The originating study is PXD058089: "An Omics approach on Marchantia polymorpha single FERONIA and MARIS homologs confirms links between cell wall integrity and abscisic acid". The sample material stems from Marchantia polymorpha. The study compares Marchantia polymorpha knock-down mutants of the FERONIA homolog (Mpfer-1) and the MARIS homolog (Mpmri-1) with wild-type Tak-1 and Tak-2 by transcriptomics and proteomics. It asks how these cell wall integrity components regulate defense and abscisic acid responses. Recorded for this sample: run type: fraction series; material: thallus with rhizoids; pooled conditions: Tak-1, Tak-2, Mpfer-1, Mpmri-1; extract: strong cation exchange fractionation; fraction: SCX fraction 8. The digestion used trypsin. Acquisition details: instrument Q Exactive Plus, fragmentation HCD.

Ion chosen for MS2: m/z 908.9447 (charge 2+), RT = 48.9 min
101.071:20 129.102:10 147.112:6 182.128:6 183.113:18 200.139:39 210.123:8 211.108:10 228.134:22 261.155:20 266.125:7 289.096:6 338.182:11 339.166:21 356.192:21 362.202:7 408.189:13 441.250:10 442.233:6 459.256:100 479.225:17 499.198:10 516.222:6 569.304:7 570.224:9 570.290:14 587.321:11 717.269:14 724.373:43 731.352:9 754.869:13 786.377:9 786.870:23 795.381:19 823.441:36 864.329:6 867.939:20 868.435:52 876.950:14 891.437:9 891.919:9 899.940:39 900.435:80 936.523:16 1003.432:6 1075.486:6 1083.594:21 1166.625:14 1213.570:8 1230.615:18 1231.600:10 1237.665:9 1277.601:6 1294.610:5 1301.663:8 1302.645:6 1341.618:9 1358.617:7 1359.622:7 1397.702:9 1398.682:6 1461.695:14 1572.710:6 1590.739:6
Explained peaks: 147.112: y1+ +K | 261.155: y2+ +N | 362.202: y3+ +T | 459.256: y4+ +P | 724.373: y6+ +HQ | 823.441: y7+ +V | 936.523: y8+ +I | 1083.594: y9+ +F | 1301.663: y11+ +AM[+15.9949] | 1461.695: y12+ +C[+57.0215] | 731.352: y12++ | 795.381: y13++ +Q | 228.134: b2+ +QV | 356.192: b3+ +Q | 516.222: b4+ +C[+57.0215] | 129.102: y1-H2O+ | 442.233: y4-NH3+ | 569.304: y5-H2O+ | 570.290: y5-NH3+ | 1166.625: y10-CH4SO+ | 1237.665: y11-CH4SO+ | 1397.702: y12-CH4SO+ | 786.377: y13-H2O++ | 786.870: y13-NH3++ | 210.123: b2-H2O+ | 211.108: b2-NH3+ | 338.182: b3-H2O+ | 339.166: b3-NH3+ | 499.198: b4-NH3+ | 717.269: b6-NH3+ | 864.329: b7-NH3+ | 101.071: a1+ | 200.139: a2+ | 876.950: precursor-CH4SO++ | 899.940: precursor-H2O++ | 900.435: precursor-NH3++ | 266.125: int(HQ) | 289.096: int(QC[+57.0215])
Candidate: QVQC[+57.0215]AM[+15.9949]FIVHQPTNK
Conf.: 99%
Mods: carbamidomethylation on C4 and oxidation on M6; Elemental formula: C78H125N23O23S2; Precursor error: -0.6 ppm; Intensity explained: 71%; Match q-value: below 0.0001